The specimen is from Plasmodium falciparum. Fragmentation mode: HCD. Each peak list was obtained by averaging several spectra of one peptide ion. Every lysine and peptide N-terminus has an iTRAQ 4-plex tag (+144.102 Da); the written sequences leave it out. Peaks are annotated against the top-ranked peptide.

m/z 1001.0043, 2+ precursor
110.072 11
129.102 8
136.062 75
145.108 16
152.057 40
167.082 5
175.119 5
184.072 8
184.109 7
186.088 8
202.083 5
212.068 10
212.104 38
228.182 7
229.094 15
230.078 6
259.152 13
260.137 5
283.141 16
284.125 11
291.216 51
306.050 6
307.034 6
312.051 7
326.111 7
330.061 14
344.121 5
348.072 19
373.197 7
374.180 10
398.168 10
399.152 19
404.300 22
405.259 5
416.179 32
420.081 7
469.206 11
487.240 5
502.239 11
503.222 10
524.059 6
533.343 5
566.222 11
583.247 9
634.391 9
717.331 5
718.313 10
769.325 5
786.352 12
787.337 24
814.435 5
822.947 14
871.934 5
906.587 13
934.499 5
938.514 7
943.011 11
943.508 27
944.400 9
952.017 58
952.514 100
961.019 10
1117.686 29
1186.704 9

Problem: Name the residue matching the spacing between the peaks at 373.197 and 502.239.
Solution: The step is 129.042; glutamate (E) has residue mass 129.043 and matches it.

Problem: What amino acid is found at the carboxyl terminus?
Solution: Lysine, K.

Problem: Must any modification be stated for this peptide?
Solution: Yes. Mods: phosphorylation on S6.

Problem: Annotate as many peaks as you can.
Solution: 291.216 is y_1+ +K | 404.300 is y_2+ +L | 533.343 is y_3+ +E | 634.391 is y_4+ +T | 906.587 is y_5+ +K | 1117.686 is y_7+ +PN | 871.934 is y_12++ | 259.152 is b_1+ +N | 373.197 is b_2+ +N | 502.239 is b_3+ +E | 717.331 is b_5+ +TN | 1186.704 is y_8-H3PO4+ | 822.947 is y_12-H3PO4++ | 786.352 is b_6-H3PO4+ | 952.017 is precursor-H3PO4++ | 145.108 is intact tag | 952.514 is precursor-H3PO4++ iso1

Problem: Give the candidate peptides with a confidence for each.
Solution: NNETNS[+79.9663]PNKTELK (0.95)

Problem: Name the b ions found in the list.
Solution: b1, b2, b3 and b5.

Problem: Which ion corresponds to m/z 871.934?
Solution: The identity of the m/z 871.934 peak is y_12++: the last 12 residues (NETNSPNKTELK), charge 2+.

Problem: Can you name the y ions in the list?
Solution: y1, y2, y3, y4, y5, y7 and y12.